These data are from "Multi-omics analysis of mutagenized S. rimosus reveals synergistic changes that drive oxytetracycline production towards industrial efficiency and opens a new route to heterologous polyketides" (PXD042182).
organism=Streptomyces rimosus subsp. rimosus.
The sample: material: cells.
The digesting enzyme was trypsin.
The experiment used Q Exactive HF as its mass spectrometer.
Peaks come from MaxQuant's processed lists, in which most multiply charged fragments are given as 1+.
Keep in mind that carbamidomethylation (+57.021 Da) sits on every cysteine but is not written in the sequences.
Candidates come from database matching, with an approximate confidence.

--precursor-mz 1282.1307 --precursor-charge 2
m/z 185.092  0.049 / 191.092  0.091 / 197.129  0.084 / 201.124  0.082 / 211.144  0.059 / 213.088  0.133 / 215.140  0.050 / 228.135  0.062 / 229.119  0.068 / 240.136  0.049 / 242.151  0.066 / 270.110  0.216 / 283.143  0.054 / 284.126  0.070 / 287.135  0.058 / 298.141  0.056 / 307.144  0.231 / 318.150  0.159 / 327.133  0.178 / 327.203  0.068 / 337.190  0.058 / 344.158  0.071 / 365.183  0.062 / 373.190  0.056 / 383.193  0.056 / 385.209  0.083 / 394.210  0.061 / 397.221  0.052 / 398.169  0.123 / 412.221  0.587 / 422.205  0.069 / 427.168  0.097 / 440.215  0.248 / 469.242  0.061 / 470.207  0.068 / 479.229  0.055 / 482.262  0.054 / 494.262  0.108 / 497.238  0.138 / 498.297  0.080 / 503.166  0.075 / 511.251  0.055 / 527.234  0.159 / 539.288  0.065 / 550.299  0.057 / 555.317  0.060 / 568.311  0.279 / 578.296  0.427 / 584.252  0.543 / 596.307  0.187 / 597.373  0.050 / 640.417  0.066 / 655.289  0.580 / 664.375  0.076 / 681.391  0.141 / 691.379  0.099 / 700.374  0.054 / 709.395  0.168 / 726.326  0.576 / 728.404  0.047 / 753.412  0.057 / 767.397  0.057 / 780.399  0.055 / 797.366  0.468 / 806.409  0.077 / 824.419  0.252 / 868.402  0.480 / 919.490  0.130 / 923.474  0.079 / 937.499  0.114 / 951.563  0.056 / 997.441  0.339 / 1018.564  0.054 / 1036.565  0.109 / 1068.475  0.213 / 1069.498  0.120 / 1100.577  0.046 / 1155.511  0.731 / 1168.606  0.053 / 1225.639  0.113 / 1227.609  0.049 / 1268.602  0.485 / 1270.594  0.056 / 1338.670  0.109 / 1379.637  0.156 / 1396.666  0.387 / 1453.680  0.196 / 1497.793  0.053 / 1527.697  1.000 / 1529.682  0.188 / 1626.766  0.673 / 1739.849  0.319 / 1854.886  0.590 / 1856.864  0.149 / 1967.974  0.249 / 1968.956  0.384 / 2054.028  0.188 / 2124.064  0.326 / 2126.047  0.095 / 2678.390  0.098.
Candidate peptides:
1. GPDGIGVIDLVMQLSAEAAAAGGYCK (99%)
Elemental formula: C110H179N29O37S2 | Calculated mass: 2562.2458 Da | Error: +0.4 ppm | Explained intensity: 75% | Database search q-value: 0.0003 | Protein's organism: Streptomyces rimosus | Observed mass: 2562.247 Da | Order not shown by the fragments: G1-D3, C25-K26
Annotated peaks:
1527.697: y15
1155.511: y12
1626.766: y16
1854.886: y18
412.221: a5
655.289: y6
726.326: y7
584.252: y5
1268.602: y13
868.402: y9
797.366: y8
578.296: b7-H2O
1396.666: y14
997.441: y10
2124.064: y21
1739.849: y17
568.311: a7
824.419: b9
1967.974: y19
440.215: b5
307.144: y2
270.110: b3
1068.475: y11
596.307: b7
327.133: b4
709.395: b8
527.234: y4
1379.637: y14-NH3
681.391: a8
497.238: b6
213.088: internal PD
919.490: b10-H2O
937.499: b10
1036.565: b11
691.379: b8-H2O
385.209: internal GVID
201.124: internal LS
806.409: b9-H2O
422.205: b5-H2O
229.119: internal ID
327.203: internal GIGV
470.207: y3
242.151: internal QL
539.288: internal PDGIGV
228.135: internal GIG
469.242: a6
383.193: internal PDGI
373.190: internal MQL
479.229: b6-H2O
1018.564: b11-H2O
185.092: internal PD-CO